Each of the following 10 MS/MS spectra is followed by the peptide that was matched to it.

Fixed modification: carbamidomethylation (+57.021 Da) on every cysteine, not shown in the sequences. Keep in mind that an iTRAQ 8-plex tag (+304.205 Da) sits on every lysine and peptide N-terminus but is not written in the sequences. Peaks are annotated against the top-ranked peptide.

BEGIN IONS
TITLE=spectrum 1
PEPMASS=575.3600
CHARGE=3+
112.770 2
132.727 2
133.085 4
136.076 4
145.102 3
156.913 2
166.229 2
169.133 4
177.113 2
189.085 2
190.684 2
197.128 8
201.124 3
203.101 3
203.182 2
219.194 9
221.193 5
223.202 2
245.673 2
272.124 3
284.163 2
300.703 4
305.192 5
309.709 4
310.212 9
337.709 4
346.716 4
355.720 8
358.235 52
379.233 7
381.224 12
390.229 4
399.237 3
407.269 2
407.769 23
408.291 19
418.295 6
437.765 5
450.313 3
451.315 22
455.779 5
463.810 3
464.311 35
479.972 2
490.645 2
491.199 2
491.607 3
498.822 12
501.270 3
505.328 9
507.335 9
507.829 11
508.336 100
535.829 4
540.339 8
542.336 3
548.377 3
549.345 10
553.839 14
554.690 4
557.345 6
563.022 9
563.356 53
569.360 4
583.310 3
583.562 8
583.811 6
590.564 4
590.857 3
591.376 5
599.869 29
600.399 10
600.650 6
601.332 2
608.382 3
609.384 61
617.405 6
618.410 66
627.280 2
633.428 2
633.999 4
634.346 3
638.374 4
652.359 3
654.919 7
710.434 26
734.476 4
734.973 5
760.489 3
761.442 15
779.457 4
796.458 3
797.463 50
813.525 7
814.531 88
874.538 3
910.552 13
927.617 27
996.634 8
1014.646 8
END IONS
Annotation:
m/z 508.34: y2
m/z 814.53: b5
m/z 618.41: b3
m/z 609.38: y3
m/z 797.46: y5
m/z 927.62: b6
m/z 710.43: y4
m/z 451.32: y1
m/z 553.84: y8^2+
m/z 910.55: y6
m/z 600.40: b3-H2O
m/z 505.33: b2
m/z 310.21: internal IPV
m/z 355.72: y4^2+
m/z 197.13: internal PV
m/z 1014.65: b7
m/z 996.63: b7-H2O
m/z 418.30: b1
m/z 591.38: y3-H2O
m/z 455.78: y6^2+
m/z 305.19: y3^2+
m/z 779.46: y5-H2O
m/z 346.72: y4-H2O^2+
m/z 169.13: internal PV-CO
m/z 569.36: parent-H2O^3+
m/z 390.23: y5-H2O^2+
m/z 203.10: internal TT
m/z 399.24: y5^2+
m/z 201.12: internal SI
m/z 189.09: internal ST
Candidate sequences:
  LSIPVISTTGK, very strong, 99%

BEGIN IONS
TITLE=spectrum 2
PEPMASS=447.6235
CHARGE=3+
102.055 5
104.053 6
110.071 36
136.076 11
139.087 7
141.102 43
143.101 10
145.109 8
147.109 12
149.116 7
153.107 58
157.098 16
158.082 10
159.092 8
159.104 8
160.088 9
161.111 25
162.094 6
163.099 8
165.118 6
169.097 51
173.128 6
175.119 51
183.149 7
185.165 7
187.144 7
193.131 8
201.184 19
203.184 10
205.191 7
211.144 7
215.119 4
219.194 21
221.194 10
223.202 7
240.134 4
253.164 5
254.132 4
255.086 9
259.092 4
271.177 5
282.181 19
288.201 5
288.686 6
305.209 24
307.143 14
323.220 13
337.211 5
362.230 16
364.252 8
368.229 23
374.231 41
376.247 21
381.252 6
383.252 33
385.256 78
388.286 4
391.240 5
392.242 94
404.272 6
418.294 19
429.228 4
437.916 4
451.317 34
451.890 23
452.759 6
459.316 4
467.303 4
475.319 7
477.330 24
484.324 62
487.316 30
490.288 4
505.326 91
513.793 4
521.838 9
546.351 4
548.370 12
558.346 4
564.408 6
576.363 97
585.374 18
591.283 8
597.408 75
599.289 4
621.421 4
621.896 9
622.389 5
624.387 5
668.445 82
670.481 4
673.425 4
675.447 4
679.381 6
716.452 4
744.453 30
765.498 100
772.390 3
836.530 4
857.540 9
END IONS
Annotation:
m/z 765.50: y7
m/z 576.36: b3
m/z 392.24: b1
m/z 505.33: b2
m/z 668.45: y6
m/z 385.26: y3
m/z 597.41: y5
m/z 484.32: y4
m/z 175.12: y1
m/z 169.10: internal AP
m/z 141.10: internal AP-CO
m/z 383.25: y7^2+
m/z 744.45: b5
m/z 487.32: b2-H2O
m/z 477.33: a2
m/z 368.23: y3-NH3
m/z 282.18: internal IAP
m/z 548.37: a3
m/z 857.54: b6
m/z 364.25: a1
m/z 193.13: y3^2+
m/z 183.15: internal PL-CO
m/z 211.14: internal PL
m/z 475.32: y9^2+
m/z 381.25: internal PAIV
m/z 271.18: y2-NH3
m/z 288.20: y2
m/z 836.53: y8
m/z 673.43: b4
m/z 467.30: y4-NH3
m/z 240.13: internal APA
Candidate sequences:
  SIAPAIVPLR, very strong, 99%

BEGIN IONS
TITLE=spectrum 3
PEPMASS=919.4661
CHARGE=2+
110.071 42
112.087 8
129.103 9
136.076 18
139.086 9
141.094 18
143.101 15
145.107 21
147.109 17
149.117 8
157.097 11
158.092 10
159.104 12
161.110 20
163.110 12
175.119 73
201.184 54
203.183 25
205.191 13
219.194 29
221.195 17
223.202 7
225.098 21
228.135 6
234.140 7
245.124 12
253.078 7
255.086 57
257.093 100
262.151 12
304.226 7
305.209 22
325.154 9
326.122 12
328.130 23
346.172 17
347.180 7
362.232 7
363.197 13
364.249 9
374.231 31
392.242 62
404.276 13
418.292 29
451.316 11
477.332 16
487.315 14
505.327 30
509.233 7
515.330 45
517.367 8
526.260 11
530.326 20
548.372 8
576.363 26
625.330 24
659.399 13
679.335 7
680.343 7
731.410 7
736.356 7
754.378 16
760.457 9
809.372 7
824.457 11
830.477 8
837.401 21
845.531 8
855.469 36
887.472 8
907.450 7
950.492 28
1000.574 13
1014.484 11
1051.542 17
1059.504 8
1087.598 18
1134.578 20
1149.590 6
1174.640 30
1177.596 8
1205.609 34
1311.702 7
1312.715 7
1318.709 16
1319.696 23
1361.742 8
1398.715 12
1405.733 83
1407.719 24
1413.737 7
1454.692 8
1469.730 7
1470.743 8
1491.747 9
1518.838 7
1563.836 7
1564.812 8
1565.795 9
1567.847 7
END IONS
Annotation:
m/z 175.12: y1
m/z 392.24: b1
m/z 505.33: b2
m/z 950.49: y8-CH4SO
m/z 576.36: b3
m/z 625.33: y5
m/z 305.21: whole tag
m/z 136.08: immonium Y
m/z 346.17: y3-NH3
m/z 1051.54: y9-CH4SO
m/z 477.33: a2
m/z 754.38: y6
m/z 487.32: b2-H2O
m/z 659.40: b4-CH4SO
m/z 363.20: y3
m/z 245.12: y2-NH3
m/z 262.15: y2
m/z 526.26: y4
m/z 1014.48: y8
m/z 824.46: b5
m/z 158.09: y1-NH3
m/z 364.25: a1
m/z 548.37: a3
m/z 112.09: immonium R-NH3
m/z 887.47: parent-CH4SO^2+
m/z 509.23: y4-NH3
m/z 736.36: y6-H2O
Candidate sequences:
  SLAM(+15.99)TIM(+15.99)EVYTSR, very strong, 99%

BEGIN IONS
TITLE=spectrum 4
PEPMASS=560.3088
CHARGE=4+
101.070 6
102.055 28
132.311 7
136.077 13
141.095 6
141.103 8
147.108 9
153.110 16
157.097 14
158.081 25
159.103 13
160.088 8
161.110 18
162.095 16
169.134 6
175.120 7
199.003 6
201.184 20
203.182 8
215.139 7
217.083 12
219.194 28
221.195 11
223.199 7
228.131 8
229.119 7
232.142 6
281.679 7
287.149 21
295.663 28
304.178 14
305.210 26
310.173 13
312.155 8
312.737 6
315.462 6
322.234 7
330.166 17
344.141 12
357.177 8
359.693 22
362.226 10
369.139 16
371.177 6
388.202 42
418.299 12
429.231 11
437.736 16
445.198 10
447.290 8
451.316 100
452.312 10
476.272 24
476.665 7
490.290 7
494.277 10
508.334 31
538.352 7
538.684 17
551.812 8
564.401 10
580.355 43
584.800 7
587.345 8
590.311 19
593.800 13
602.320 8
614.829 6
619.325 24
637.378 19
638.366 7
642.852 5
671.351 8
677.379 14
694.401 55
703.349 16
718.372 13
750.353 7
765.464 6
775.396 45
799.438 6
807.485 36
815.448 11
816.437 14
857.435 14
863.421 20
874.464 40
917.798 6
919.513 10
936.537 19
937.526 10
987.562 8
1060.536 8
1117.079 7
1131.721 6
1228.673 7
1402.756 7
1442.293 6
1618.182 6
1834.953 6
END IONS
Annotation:
m/z 451.32: y1
m/z 694.40: y3
m/z 775.40: b5
m/z 580.36: y2
m/z 874.46: b6
m/z 807.49: y4
m/z 102.06: immonium E
m/z 305.21: whole tag
m/z 476.27: b2
m/z 936.54: y5
m/z 590.31: b3
m/z 330.17: internal LTD
m/z 816.44: y12-NH3^2+
m/z 677.38: y3-NH3
m/z 857.44: b6-NH3
m/z 718.37: b4
m/z 344.14: internal DVE
m/z 429.23: internal VLTD
m/z 362.23: b1
m/z 919.51: y5-NH3
m/z 357.18: internal ELN
m/z 987.56: b7
m/z 312.16: internal LTD-H2O
m/z 281.68: y2-H2O^2+
m/z 101.07: immonium Q
Candidate sequences:
  GNNQGVLTDVELNEK, very strong, 99%

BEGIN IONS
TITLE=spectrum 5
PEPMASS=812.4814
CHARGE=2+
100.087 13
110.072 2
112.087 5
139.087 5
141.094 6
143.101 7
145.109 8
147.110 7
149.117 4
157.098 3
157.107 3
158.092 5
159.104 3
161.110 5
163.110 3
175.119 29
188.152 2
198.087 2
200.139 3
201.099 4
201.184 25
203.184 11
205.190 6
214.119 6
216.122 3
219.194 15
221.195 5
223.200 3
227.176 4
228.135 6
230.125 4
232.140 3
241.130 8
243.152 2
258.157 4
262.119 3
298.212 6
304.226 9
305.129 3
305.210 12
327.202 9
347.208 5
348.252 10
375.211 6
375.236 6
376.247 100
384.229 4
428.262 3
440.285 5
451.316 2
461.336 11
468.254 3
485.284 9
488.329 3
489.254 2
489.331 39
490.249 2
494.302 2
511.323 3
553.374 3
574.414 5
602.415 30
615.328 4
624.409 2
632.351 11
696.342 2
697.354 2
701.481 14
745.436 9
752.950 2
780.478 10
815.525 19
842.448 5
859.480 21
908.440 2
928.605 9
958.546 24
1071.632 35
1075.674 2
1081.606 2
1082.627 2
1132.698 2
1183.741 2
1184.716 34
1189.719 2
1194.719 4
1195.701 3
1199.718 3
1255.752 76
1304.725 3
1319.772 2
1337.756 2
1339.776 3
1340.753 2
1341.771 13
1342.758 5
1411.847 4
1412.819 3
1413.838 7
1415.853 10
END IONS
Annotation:
m/z 376.25: b1
m/z 489.33: b2
m/z 1071.63: y10-CH4SO
m/z 1184.72: y11-CH4SO
m/z 602.42: b3
m/z 175.12: y1
m/z 958.55: y9-CH4SO
m/z 815.53: b5
m/z 701.48: b4
m/z 305.21: whole tag
m/z 461.34: a2
m/z 632.35: y6-CH4SO
m/z 780.48: parent-CH4SO^2+
m/z 348.25: a1
m/z 745.44: y7-CH4SO
m/z 928.61: b6
m/z 327.20: internal LVN
m/z 485.28: y5-CH4SO
m/z 228.14: internal GGI
m/z 112.09: immonium R-NH3
m/z 158.09: y1-NH3
m/z 440.29: internal ILVN
m/z 574.41: a3
m/z 258.16: y2-CH4SO
m/z 262.12: internal FGG
m/z 305.13: y2-NH3
m/z 428.26: y4-CH4SO
m/z 157.11: y1-H2O
m/z 1189.72: b9
m/z 696.34: y6
m/z 1075.67: b7
m/z 1132.70: b8
Candidate sequences:
  AILVNIFGGIM(+15.99)R, very strong, 99%

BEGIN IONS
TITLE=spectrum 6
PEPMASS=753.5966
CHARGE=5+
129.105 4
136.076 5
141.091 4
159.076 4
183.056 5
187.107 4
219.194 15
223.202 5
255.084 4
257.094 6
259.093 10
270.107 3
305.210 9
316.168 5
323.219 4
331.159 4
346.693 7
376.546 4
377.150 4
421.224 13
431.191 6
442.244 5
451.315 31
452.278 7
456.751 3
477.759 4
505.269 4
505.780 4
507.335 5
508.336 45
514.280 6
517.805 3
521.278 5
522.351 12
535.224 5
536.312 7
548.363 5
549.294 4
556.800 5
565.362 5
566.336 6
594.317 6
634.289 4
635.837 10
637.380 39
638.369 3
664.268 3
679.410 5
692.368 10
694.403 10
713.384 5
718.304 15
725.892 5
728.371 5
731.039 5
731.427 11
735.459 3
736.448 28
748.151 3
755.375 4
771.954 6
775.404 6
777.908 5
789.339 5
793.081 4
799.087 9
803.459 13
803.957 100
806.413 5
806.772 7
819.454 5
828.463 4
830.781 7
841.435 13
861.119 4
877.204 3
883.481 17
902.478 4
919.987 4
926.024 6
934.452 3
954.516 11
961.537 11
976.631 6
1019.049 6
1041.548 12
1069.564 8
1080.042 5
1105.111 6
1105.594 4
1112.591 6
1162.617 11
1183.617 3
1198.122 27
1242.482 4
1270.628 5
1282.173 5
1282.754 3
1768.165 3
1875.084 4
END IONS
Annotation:
m/z 803.96: b8^2+
m/z 508.34: y2
m/z 637.38: y3
m/z 451.32: y1
m/z 736.45: y4
m/z 1198.12: b16^2+
m/z 883.48: y5
m/z 841.44: b4
m/z 1041.55: y7
m/z 1162.62: b15^2+
m/z 954.52: y6
m/z 961.54: b11^2+
m/z 694.40: b3
m/z 635.84: y10^2+
m/z 305.21: whole tag
m/z 1069.56: b13^2+
m/z 452.28: b1
m/z 926.02: b10^2+
m/z 1112.59: y8
m/z 1019.05: b12^2+
m/z 431.19: internal PFAD
m/z 1282.17: b18-H2O^2+
m/z 442.24: y5^2+
m/z 521.28: y7^2+
m/z 565.36: b2
m/z 556.80: y8^2+
m/z 159.08: internal SA
m/z 377.15: internal ASAM(+15.99)
m/z 187.11: internal VS
m/z 477.76: y6^2+
m/z 1183.62: y9
Candidate sequences:
  FLEM(+15.99)VSFKPFADTADAVSAASAM(+15.99)VEGK, very strong, 99%

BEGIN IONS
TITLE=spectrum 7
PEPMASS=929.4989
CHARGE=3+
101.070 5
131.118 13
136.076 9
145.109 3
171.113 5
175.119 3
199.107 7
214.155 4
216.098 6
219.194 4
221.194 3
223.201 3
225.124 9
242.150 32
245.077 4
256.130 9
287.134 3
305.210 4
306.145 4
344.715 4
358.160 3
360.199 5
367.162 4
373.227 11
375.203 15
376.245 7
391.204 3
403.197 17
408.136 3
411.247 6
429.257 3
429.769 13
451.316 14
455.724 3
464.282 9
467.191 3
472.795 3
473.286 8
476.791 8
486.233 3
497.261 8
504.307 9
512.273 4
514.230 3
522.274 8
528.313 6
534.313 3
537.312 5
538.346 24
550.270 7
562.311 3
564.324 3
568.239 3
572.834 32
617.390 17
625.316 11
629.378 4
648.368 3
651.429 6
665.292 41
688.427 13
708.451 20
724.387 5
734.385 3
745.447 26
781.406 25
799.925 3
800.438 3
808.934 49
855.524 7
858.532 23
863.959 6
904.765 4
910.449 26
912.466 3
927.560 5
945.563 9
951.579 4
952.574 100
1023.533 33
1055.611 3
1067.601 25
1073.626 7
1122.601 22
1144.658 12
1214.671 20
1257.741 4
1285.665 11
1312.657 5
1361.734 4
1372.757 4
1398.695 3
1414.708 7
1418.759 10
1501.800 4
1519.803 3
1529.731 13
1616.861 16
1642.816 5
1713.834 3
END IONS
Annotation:
m/z 1023.53: y9
m/z 242.15: internal GAI
m/z 910.45: y8
m/z 745.45: b6
m/z 781.41: y7
m/z 858.53: b7
m/z 1122.60: y10
m/z 617.39: b4
m/z 688.43: b5
m/z 1529.73: y13
m/z 1144.66: b10
m/z 625.32: y5
m/z 1285.67: y11
m/z 504.31: b3
m/z 945.56: b8
m/z 136.08: immonium Y
m/z 497.26: y4
m/z 1073.63: b9
m/z 376.25: b1
m/z 1414.71: y12
m/z 1642.82: y14
m/z 724.39: y6
m/z 927.56: b8-H2O
m/z 360.20: y3
m/z 101.07: immonium Q
m/z 1501.80: b13
m/z 305.21: whole tag
m/z 512.27: y9^2+
m/z 1372.76: b12
m/z 1257.74: b11
m/z 358.16: internal LDE
m/z 391.20: y7^2+
m/z 175.12: y1
m/z 408.14: internal DEY
m/z 1055.61: b9-H2O
m/z 1713.83: y15
m/z 912.47: y16-H2O^2+
m/z 455.72: y8^2+
m/z 287.13: internal SQA
Candidate sequences:
  AGAIAGLSQALDEYVIEGVQHNAR, very strong, 99%

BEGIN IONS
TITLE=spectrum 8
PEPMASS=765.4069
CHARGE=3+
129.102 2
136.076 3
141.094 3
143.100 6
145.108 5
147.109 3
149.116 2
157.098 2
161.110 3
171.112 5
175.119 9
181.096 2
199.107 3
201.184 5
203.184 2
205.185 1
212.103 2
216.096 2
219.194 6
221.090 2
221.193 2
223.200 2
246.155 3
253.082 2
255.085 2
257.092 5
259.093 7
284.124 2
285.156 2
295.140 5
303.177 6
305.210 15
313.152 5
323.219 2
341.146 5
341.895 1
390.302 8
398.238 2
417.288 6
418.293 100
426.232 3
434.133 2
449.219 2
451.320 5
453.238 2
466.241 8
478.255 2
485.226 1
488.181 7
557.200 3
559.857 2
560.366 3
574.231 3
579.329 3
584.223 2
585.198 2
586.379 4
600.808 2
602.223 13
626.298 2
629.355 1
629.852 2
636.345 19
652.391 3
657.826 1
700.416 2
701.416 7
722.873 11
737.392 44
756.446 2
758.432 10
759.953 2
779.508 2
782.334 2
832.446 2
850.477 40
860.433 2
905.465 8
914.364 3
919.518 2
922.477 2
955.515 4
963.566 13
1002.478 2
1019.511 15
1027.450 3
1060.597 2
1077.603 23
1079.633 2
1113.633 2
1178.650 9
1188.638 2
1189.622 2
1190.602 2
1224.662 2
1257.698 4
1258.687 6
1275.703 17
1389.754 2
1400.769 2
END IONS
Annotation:
m/z 418.29: b1
m/z 737.39: y7
m/z 850.48: y8
m/z 1077.60: y10
m/z 636.35: y6
m/z 1275.70: y12
m/z 1019.51: b7
m/z 305.21: whole tag
m/z 963.57: y9
m/z 602.22: internal PADGM(+15.99)N
m/z 758.43: b5
m/z 1178.65: y11
m/z 175.12: y1
m/z 466.24: y4
m/z 905.47: b6
m/z 390.30: a1
m/z 701.42: b4
m/z 488.18: internal PADGM(+15.99)
m/z 303.18: y3
m/z 1258.69: y12-NH3
m/z 313.15: internal NPT
m/z 171.11: internal GL
m/z 295.14: internal NPT-H2O
m/z 341.15: internal PADG
m/z 955.52: b7-CH4SO
m/z 586.38: b3
m/z 1257.70: y12-H2O
m/z 426.23: internal PTNL
m/z 136.08: immonium Y
m/z 579.33: y5
m/z 199.11: internal PT
m/z 246.16: y2
m/z 1389.75: y13
m/z 181.10: internal PT-H2O
m/z 449.22: y4-NH3
m/z 284.12: internal PAD
m/z 221.09: internal YG
m/z 212.10: internal NP
m/z 434.13: internal DGM(+15.99)N
m/z 1002.48: b7-NH3
m/z 216.10: internal TN
m/z 629.85: y12-NH3^2+
m/z 629.36: y12-H2O^2+
Candidate sequences:
  IPADGM(+15.99)NPTNLLTGLYGAR, very strong, 99%

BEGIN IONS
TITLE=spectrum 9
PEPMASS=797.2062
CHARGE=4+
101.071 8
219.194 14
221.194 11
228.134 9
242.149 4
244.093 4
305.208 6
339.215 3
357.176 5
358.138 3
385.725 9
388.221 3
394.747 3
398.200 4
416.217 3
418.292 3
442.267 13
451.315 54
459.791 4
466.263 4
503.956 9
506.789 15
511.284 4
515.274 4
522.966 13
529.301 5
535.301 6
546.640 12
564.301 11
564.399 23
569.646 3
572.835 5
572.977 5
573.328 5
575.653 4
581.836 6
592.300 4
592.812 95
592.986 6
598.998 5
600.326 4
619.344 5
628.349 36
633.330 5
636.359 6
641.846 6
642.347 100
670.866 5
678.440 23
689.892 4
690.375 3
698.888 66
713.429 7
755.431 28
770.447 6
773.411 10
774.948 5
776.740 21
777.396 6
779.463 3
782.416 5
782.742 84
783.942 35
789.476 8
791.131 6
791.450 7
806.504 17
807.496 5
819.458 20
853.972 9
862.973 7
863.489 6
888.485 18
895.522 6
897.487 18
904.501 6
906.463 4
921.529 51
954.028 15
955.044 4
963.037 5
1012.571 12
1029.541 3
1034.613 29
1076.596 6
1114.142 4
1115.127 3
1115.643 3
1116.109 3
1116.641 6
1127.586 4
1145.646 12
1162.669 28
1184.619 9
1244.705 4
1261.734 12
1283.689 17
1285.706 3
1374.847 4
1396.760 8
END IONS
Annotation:
m/z 642.35: b10^2+
m/z 592.81: b9^2+
m/z 698.89: b11^2+
m/z 451.32: y1
m/z 921.53: y5
m/z 783.94: b13^2+
m/z 1034.61: y6
m/z 755.43: b12^2+
m/z 1162.67: y7
m/z 564.40: y2
m/z 678.44: y3
m/z 819.46: b14^2+
m/z 897.49: b16-H2O^2+
m/z 1283.69: b10
m/z 806.50: y4
m/z 954.03: b17-H2O^2+
m/z 506.79: b7^2+
m/z 442.27: b1
m/z 1261.73: y8
m/z 1145.65: y7-NH3
m/z 1012.57: b7
m/z 564.30: b8^2+
m/z 1184.62: b9
m/z 228.13: internal VQ
m/z 853.97: b15-H2O^2+
m/z 385.73: b5^2+
m/z 1396.76: b11
m/z 101.07: immonium Q
m/z 789.48: y4-NH3
m/z 862.97: b15^2+
m/z 713.43: b4
m/z 1076.60: b19^2+
m/z 895.52: y14^2+
m/z 904.50: y5-NH3
m/z 770.45: b5
m/z 581.84: y7^2+
m/z 357.18: internal QLD
m/z 529.30: b2
m/z 572.84: y7-H2O^2+
m/z 774.95: y11^2+
m/z 573.33: y7-NH3^2+
m/z 963.04: b17^2+
m/z 689.89: b11-H2O^2+
m/z 1127.59: b8
m/z 242.15: internal QL
m/z 511.28: b2-H2O
m/z 1244.71: y8-NH3
m/z 244.09: internal DQ
Candidate sequences:
  HSALGLEDGVLLGASSLVQLDQNLK, very strong, 99%

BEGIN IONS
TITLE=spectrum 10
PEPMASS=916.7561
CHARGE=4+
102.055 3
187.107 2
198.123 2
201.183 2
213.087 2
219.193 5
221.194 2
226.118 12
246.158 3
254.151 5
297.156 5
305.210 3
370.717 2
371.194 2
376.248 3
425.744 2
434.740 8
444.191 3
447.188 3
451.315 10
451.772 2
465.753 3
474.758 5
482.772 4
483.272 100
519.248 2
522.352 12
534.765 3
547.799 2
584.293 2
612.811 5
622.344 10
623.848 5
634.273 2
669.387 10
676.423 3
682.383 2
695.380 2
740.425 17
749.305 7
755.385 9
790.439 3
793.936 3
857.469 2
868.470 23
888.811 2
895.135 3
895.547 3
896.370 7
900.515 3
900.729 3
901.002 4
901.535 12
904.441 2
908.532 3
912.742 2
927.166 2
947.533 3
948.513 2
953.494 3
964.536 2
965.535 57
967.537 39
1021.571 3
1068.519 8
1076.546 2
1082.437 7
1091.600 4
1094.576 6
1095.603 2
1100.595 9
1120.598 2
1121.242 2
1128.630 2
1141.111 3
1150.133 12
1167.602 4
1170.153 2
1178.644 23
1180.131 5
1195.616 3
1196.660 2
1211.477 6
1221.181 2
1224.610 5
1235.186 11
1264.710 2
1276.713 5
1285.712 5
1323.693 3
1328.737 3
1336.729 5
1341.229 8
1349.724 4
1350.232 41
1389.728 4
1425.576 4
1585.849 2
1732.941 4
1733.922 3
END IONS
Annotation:
m/z 483.27: y6^2+
m/z 965.54: y6
m/z 1350.23: b23^2+
m/z 967.54: b6
m/z 1178.64: b20^2+
m/z 868.47: b5
m/z 740.43: y4
m/z 522.35: y2
m/z 1150.13: b19^2+
m/z 901.54: y6-CH4SO
m/z 226.12: internal PQ
m/z 1235.19: b21^2+
m/z 669.39: y3
m/z 451.32: y1
m/z 755.39: b4
m/z 1100.60: b18^2+
m/z 1341.23: b23-H2O^2+
m/z 434.74: y5^2+
m/z 1094.58: y7
m/z 1285.71: b22^2+
m/z 1276.71: b22-H2O^2+
m/z 474.76: y6-NH3^2+
m/z 297.16: internal PQA
m/z 1091.60: b18-H2O^2+
m/z 1021.57: b16^2+
m/z 676.42: y4-CH4SO
m/z 1195.62: y8
m/z 102.06: immonium E
m/z 305.21: whole tag
m/z 444.19: internal PQAM(+15.99)
m/z 376.25: b1
m/z 547.80: y7^2+
m/z 370.72: y4^2+
m/z 1264.71: b9
m/z 198.12: internal PQ-CO
m/z 948.51: y6-NH3
Candidate sequences:
  ASYELVPTVVFSHPPIGTVGLTEPQAM(+15.99)AK, very strong, 99%

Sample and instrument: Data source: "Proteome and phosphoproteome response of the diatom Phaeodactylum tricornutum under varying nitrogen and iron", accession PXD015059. The sample material stems from Phaeodactylum tricornutum. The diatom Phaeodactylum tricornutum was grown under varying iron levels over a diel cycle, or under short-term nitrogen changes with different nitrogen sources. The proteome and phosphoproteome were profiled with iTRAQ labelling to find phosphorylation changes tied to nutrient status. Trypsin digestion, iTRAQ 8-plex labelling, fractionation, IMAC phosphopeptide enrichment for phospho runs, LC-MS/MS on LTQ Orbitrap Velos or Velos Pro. enzyme=trypsin. The mass spectrometer was LTQ Orbitrap Velos.